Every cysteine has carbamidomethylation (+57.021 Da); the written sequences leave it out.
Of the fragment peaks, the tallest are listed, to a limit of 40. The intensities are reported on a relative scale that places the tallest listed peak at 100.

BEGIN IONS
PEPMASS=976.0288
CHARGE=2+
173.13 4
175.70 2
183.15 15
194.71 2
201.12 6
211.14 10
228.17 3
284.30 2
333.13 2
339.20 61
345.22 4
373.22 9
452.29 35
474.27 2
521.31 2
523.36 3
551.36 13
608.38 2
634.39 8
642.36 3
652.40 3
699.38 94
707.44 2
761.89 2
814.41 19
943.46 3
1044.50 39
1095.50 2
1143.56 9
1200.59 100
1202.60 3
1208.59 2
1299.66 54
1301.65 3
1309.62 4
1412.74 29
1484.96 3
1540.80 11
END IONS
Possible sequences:
  TVPIQLVGVTEN(+0.98)GPATPTR (firm)
Modified residues: deamidation on N12 | Chemical formula: C85H143N23O29 | Mass error: +0.4 ppm | Cleavages seen: 13 of 18 | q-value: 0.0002 | Order not fixed by the main ion series: T1-V2, P3-I4, P14-A15, P17-R19
Fragment ions: 1200.59 [y12], 699.38 [y7], 339.20 [internal PIQ], 1299.66 [y13], 1044.50 [y10], 452.29 [internal PIQL], 1412.74 [y14], 814.41 [y8], 183.15 [internal PI-CO], 551.36 [internal PIQLV], 1540.80 [y15], 211.14 [internal PI], 373.22 [y3], 1143.56 [y11], 634.39 [b6-H2O], 201.12 [b2], 173.13 [a2], 652.40 [b6], 642.36 [y6], 943.46 [y9], 474.27 [y4], 608.38 [internal PIQLVG], 521.31 [b5-H2O], 761.89 [y15-H2O^2+]

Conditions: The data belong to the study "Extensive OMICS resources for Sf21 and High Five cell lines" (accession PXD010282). The study's record names Spodoptera frugiperda and Trichoplusia ni. Experimental condition: strain: High Five; material: cells; extract: tryptic peptides, high pH reversed-phase prefractionated; method: MaxQuant Andromeda peak list, HCD FTMS. The enzyme used for digestion was trypsin. Processing: isotope clusters collapsed and converted to charge 1; other peaks left as measured.